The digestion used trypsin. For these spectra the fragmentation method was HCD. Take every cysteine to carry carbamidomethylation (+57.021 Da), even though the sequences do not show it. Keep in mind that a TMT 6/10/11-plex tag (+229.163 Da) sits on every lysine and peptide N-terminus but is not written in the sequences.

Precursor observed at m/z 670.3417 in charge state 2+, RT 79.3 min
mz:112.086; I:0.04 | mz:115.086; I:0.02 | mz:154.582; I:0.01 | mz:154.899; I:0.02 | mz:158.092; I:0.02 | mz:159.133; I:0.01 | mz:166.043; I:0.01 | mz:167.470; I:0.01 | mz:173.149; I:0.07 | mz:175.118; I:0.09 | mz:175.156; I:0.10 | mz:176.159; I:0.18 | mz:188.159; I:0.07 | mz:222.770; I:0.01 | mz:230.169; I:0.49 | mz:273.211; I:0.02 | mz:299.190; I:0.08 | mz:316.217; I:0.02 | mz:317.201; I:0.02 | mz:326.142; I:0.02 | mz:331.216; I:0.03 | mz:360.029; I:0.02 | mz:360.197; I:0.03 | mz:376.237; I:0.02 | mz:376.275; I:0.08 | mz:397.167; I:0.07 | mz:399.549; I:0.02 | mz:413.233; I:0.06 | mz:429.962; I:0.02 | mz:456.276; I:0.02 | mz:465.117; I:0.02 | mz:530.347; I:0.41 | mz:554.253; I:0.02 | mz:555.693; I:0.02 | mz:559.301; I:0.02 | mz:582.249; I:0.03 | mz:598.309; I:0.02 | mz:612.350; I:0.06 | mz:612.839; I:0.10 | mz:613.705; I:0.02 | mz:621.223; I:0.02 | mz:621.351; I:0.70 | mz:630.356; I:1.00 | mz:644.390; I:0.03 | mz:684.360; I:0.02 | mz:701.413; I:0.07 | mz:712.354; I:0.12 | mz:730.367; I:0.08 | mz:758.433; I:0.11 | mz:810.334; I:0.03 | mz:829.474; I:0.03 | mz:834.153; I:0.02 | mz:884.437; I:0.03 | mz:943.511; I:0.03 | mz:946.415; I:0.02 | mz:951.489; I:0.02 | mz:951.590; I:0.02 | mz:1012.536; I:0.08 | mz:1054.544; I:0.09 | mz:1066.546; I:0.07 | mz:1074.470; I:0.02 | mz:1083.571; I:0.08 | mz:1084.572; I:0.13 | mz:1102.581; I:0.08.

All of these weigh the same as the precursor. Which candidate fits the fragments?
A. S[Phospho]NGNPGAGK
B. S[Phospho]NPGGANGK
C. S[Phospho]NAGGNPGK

Answer: C
Totals of matched b and y ions: 4 for A, 4 for B and 10 for C.

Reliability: 0.99
Assignments:
precursor-98^2	621.351
cleaved tag	230.169
y3	530.347
b6-98	712.354
y6	758.433
y1	376.275
b1	397.167
y5	701.413
b2-98	413.233
y7	829.474
y4	644.390
b6	810.334
b3	582.249
y8	943.511
a3	554.253
b5-98	598.309
int. GGNP	326.142